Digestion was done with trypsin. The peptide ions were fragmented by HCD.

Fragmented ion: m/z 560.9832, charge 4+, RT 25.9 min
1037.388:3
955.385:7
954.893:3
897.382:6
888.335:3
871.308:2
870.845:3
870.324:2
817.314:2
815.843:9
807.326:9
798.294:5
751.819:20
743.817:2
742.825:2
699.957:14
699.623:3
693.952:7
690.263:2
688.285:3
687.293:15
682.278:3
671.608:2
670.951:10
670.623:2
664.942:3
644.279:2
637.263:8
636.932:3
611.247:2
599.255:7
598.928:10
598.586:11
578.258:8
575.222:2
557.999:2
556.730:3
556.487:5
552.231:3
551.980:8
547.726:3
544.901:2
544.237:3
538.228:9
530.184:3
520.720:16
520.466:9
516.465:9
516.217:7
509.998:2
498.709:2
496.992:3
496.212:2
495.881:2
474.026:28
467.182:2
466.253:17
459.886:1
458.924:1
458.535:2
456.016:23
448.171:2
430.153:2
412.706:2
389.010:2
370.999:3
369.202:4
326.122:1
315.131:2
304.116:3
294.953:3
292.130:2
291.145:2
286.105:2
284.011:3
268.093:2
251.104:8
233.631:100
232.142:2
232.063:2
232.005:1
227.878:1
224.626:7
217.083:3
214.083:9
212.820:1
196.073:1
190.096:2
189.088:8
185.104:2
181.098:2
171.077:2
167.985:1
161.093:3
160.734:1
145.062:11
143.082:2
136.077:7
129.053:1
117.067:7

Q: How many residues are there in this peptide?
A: Number of residues: 20.

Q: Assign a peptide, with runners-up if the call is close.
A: GSSTDYQESMDTDKDDPHGR
Assignment confidence: 0.99

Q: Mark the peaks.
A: y2 (232.142), y3 (369.202), y3^2 (185.104), y4 (466.253), y4^2 (233.631), y5^2 (291.145), y7^2 (412.706), y10^2 (578.258), y12^2 (687.293), y12^3 (458.535), y13^2 (751.819), y14^2 (815.843), y14^3 (544.237), y15^2 (897.382), y15^3 (598.586), y16^2 (954.893), y16^3 (636.932), y18^3 (699.623), b2 (145.062), b5 (448.171), b16^2 (888.335), y14-NH3^2 (807.326), b3-H2O (214.083), b4-H2O (315.131), b5-H2O (430.153), a2 (117.067), precursor-H2O^4 (556.487), precursor-NH3^4 (556.730), internal ST-CO (161.093), internal ST-H2O (171.077), internal ST (189.088), internal TD (217.083), internal STD-H2O (286.105), internal YQ (292.130), internal STD (304.116), internal STDY (467.182), imm. Y (136.077)

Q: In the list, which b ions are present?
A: b2, b5 and b16.

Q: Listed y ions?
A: y2, y3, y4, y5, y7, y10, y12, y13, y14, y15, y16 and y18.

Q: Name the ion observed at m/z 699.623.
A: You are looking at y18^3 at m/z 699.623, which corresponds to the last 18 residues (STDYQESMDTDKDDPHGR), charge 3+.